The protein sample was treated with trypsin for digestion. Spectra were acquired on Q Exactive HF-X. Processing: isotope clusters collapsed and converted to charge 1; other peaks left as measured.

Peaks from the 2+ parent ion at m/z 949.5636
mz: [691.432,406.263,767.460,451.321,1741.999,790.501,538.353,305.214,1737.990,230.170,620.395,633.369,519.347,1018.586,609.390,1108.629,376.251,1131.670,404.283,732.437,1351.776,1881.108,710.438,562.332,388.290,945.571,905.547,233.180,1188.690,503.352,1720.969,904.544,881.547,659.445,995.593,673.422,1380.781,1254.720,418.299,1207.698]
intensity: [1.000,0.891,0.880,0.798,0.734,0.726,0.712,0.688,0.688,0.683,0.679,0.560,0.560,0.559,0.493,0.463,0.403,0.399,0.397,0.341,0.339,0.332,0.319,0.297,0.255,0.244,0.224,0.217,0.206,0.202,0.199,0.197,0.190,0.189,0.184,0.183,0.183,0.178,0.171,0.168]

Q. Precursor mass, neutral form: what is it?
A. The expression (m/z − 1.00728) × 2 evaluates to 1897.113 Da.

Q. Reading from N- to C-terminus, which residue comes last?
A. Lysine (K).

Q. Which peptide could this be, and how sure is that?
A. [+304.2071]-TITAVNNLGTASK[+304.2071] (99%)

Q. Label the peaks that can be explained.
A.
y1 451.321
y2 538.353
y3 609.390
y4 710.438
y5 767.460
y8 1108.629
y9 1207.698
b1 406.263
b2 519.347
b3 620.395
b4 691.432
b5 790.501
b6 904.544
b7 1018.586
b8 1131.670
b9 1188.690
b4-H2O 673.422
intact tag 305.214
b6 isotope 905.547